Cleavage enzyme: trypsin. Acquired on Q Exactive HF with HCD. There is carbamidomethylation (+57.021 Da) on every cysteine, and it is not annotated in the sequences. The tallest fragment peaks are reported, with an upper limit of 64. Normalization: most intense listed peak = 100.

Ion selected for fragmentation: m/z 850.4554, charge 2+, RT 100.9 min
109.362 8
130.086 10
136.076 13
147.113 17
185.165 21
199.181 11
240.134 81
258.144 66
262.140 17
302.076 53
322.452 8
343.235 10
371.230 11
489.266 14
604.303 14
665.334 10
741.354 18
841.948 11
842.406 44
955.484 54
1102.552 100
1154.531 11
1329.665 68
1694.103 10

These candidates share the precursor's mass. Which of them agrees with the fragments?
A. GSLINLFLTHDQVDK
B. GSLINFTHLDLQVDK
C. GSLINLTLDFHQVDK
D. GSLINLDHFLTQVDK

A fits best.

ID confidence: firm
Annotation:
130.09,y_1-NH3
147.11,y_1
240.13,b_3-H2O
258.14,b_3
262.14,y_2
343.24,a_4
371.23,b_4
489.27,y_4
741.35,y_6
841.95,precursor-NH3^2
842.41,y_7
955.48,y_8
1102.55,y_9
1329.67,y_11